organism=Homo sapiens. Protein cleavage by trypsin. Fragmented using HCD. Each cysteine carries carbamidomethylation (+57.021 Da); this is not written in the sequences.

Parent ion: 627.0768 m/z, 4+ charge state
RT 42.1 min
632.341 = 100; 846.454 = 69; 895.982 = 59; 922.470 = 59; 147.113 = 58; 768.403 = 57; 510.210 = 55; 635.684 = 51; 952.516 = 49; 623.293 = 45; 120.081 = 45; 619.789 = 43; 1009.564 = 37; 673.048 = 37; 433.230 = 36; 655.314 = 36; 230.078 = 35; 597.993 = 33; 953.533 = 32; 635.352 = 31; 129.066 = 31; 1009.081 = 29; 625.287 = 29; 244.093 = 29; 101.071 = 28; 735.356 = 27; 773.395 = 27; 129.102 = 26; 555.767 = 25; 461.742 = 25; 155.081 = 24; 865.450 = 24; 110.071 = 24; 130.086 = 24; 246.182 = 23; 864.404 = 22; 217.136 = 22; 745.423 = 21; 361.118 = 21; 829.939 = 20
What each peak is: 147.113 = y1+, 246.182 = y2+, 768.403 = y13++, 846.454 = y15++, 895.982 = y16++, 952.516 = y17++, 635.352 = y17+++, 673.048 = y18+++, 129.066 = b2+, 244.093 = b3+, 129.102 = y1-H2O+, 130.086 = y1-NH3+, 101.071 = a2+, 361.118 = int. N[Deamidated]NM, 110.071 = Imm-H, 635.684 = y17+++ isotope
Sequence: AGN[Deamidated]NMLLVGVHGPRTPCEEILVK (confidence 0.75) / AGNN[Deamidated]MLLVGVHGPRTPCEEILVK (confidence 0.15)
The doubt is over which residue is modified.
Protein match: Filamin-A (FLNA, P21333)
Protein positions: 2585-2607
Measured neutral mass: 2504.278 Da